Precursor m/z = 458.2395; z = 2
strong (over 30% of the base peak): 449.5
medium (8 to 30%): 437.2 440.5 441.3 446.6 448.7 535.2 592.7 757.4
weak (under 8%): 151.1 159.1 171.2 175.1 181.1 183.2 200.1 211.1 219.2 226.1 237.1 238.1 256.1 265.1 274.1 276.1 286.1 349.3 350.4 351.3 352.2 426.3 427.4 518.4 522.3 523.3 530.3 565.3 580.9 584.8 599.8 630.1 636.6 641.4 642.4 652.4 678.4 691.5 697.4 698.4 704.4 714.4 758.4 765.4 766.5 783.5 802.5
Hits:
1. GTDYQLSK[Label:2H(4)] - 0.99
Chemical formula: C39H58[2H]4N10O15
Calculated monoisotopic mass: 914.4647 Da
Error: -0.3 ppm
Intensity explained: 49%
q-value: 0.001
Protein's organism: Homo sapiens
Peak labels:
* 351.3 = y3
* 642.4 = y5
* 757.4 = y6
* 159.1 = b2
* 437.2 = b4
* 565.3 = b5
* 678.4 = b6
* 765.4 = b7
* 256.1 = b3-H2O
* 449.5 = precursor-H2O++
* 758.4 = y6 isotope
* 766.5 = b7 isotope

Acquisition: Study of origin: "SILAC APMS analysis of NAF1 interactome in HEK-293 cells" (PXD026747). Sample origin: Homo sapiens. Conditions of this sample: strain: Flp-In T-REx 293; material: cells; time: 3 h induction. Protease used: trypsin. The instrument used was LTQ Orbitrap Elite. Low-resolution MS/MS; allow 0.5 m/z on fragment masses.